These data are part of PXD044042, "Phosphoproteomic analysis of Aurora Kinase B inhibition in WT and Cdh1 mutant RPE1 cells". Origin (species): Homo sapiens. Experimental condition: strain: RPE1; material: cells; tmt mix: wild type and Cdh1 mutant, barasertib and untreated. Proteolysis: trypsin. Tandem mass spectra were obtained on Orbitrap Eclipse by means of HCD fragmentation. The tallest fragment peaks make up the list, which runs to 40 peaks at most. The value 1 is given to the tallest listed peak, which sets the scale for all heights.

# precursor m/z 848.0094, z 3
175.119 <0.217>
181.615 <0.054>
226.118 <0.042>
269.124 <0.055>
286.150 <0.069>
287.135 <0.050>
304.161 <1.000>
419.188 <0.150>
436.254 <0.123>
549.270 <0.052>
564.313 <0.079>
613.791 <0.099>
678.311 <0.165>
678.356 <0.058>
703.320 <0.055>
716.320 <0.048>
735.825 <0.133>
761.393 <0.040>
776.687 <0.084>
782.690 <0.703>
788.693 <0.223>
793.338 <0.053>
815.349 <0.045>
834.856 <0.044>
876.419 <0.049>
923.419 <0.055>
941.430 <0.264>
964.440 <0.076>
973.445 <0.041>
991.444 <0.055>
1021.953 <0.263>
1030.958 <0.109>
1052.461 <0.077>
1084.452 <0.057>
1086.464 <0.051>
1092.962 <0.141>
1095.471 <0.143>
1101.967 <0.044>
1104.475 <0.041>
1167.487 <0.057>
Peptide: [TMTpro]-MQNT[Phospho]DDEERPQLS[Phospho]DDER
Confidence: 0.99
Competing matches: none in contention
Modifications: a TMTpro tag on the N-terminus, phosphorylation on T4 and phosphorylation on S13 | Monoisotopic mass: 2541.0052 Da | Bonds covered: 6 of 16 | Protein match: RNA polymerase-associated protein LEO1 (LEO1, Q8WVC0) | Location: 185-201 | Precursor neutral mass: 2541.006 Da
Assignments: y2 (304.161); y8-H3PO4 (941.430); y1 (175.119); y11-H3PO4++ (678.311); y3 (419.188); y12-H3PO4++ (735.825); b1 (436.254); y10-H3PO4++ (613.791); b2 (564.313); y2-H2O (286.150); b3 (678.356); b6-H3PO4 (991.444); b9-H3PO4++ (703.320); y13-H3PO4++ (793.338); y9-H3PO4++ (549.270); y2-NH3 (287.135); b5-H3PO4 (876.419); y6-H3PO4 (716.320); precursor-H3PO4+++ (815.349); internal PQ (226.118); b4-H3PO4 (761.393)